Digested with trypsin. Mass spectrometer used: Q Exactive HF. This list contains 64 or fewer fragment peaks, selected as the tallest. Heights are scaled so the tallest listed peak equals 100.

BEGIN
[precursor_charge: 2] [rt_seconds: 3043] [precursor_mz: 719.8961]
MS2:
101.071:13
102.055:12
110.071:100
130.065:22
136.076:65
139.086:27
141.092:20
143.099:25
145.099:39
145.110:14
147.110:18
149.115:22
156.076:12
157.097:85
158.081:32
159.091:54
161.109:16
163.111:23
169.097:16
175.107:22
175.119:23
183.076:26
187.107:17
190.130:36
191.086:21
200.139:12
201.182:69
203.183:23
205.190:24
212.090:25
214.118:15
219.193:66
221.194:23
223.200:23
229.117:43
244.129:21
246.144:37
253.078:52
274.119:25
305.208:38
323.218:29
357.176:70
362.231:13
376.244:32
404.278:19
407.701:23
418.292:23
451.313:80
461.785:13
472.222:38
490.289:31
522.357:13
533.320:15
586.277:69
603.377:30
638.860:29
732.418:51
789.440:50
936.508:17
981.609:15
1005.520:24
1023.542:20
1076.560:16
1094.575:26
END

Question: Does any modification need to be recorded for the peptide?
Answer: Yes. The peptide carries the following: an iTRAQ 8-plex tag on the N-terminus.

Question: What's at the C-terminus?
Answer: It is leucine or isoleucine (L/I).

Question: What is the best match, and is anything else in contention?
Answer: [iTRAQ8plex]-GQLEGFSAVNL (0.99)

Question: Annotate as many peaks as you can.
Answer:
101.07  Imm-Q
102.06  Imm-E
229.12  y2-NH3
246.14  y2
362.23  b1
490.29  b2
603.38  b3
732.42  b4
789.44  b5
936.51  b6
1005.52  b7-H2O
1023.54  b7
1076.56  b8-H2O
1094.58  b8

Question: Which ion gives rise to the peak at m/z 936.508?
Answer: The signal at m/z 936.508 corresponds to b6, namely the first 6 residues (GQLEGF), charge 1+.

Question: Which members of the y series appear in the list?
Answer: y2.